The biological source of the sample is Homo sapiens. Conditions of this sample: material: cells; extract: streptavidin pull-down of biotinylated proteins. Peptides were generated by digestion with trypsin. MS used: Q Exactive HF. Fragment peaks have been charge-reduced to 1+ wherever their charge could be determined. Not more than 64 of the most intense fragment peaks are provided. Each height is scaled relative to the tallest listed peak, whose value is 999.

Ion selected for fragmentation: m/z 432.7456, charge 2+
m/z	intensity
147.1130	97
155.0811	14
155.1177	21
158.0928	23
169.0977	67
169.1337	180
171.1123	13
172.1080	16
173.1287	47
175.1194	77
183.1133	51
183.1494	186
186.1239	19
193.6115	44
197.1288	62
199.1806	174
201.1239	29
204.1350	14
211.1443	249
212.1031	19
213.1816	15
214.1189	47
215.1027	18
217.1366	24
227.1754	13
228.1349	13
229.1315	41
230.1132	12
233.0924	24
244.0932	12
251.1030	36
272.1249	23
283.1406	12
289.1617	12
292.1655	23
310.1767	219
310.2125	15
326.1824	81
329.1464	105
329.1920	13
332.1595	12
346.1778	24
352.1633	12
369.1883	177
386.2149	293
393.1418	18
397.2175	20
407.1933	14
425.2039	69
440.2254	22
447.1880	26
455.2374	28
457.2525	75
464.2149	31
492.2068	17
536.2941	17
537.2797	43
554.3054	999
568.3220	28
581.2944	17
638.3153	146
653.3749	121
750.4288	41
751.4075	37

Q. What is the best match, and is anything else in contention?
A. {"IIGGVDYK": "99%"}

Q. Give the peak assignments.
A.
| m/z | ion |
|---|---|
| 147.1130 | y1 |
| 199.1806 | a2 |
| 227.1754 | b2 |
| 292.1655 | y2-H2O |
| 310.1767 | y2 |
| 407.1933 | y3-H2O |
| 425.2039 | y3 |
| 581.2944 | y5 |
| 638.3153 | y6 |